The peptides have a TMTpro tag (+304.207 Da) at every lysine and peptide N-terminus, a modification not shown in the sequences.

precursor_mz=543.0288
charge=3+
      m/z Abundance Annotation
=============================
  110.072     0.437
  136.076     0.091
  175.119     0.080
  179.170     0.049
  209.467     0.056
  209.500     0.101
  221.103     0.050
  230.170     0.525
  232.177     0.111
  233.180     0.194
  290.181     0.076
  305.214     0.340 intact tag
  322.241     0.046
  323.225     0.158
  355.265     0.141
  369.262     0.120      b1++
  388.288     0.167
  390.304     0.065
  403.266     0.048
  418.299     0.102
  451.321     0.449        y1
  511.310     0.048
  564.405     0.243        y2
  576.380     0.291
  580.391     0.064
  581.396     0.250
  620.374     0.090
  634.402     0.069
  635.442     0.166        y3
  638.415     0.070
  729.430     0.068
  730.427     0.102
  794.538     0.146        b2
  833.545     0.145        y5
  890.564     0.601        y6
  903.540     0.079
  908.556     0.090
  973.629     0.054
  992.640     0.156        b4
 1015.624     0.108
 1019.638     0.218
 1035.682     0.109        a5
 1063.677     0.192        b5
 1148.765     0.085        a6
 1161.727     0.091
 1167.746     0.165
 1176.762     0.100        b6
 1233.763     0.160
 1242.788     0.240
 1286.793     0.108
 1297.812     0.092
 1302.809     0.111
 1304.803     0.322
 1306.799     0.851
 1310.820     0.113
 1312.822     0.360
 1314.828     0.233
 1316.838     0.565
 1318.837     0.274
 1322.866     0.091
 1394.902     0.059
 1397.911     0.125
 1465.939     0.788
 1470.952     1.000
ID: KGPTALK - very likely, 95%
Modified residues: only the fixed ones
Formula: C56[13C]21H134N12[15N]6O18
Matched intensity: 22%
Bonds covered: 5 of 6
Protein's organism: Homo sapiens
Precursor neutral mass: 1626.065 Da

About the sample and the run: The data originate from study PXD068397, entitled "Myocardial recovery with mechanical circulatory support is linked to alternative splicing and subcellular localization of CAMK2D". Biological source: Homo sapiens. The enzyme used for digestion was trypsin. Data acquired on Q Exactive HF-X. Peaks come from MaxQuant's processed lists, in which most multiply charged fragments are given as 1+.